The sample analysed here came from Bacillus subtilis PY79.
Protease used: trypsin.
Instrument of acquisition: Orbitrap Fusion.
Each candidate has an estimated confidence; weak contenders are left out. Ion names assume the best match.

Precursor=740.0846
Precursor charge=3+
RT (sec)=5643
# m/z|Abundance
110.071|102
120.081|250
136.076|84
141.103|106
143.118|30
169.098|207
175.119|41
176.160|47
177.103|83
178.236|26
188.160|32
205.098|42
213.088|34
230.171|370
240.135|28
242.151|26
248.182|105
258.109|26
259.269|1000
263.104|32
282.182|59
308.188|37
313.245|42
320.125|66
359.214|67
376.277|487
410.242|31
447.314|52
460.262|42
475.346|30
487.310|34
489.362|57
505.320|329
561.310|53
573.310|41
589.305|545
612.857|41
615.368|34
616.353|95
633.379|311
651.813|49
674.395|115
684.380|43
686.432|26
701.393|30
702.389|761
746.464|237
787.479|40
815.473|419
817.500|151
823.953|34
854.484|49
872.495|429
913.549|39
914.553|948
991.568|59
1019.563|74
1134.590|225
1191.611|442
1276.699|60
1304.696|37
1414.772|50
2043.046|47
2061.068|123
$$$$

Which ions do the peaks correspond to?
376.277 [y1 +K[+229.1629]]; 505.320 [y2 +E]; 633.379 [y3 +Q]; 746.464 [y4 +L]; 817.500 [y5 +A]; 914.553 [y6 +P]; 359.214 [b1 +[+229.1629]-E]; 460.262 [b2 +T]; 589.305 [b3 +E]; 702.389 [b4 +I]; 815.473 [b5 +I]; 872.495 [b6 +G]; 1019.563 [b7 +F]; 1134.590 [b8 +D]; 1191.611 [b9 +G]; 1304.696 [b10 +I]; 487.310 [y2-18]; 615.368 [y3-18]; 616.353 [y3-17]; 308.188 [y3-18^2+]; 684.380 [b4-18]; 854.484 [b6-18]; 561.310 [a3]; 674.395 [a4]; 787.479 [a5]; 991.568 [a7]; 1276.699 [a10]; 141.103 [int. PA-28]; 169.098 [int. PA]; 177.103 [int. GF-28]; 205.098 [int. GF]; 242.151 [int. LQ]; 258.109 [int. QE]; 263.104 [int. FD]; 282.182 [int. IPA]; 320.125 [int. GFD]; 410.242 [int. PALQ]; 120.081 [imm. F]; 230.171 [tag ion]

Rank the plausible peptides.
[+229.1629]-ETEIIGFDGIPALQEK[+229.1629]
Confidence: firm, 99%

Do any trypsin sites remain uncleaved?
No, none.

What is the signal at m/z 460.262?
m/z 460.262, ion b2, the first 2 residues (ET), charge 1+.

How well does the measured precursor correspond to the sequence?
The calculated m/z is 740.0839, so the error is +1.0 ppm.

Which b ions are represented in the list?
b1, b2, b3, b4, b5, b6, b7, b8, b9 and b10.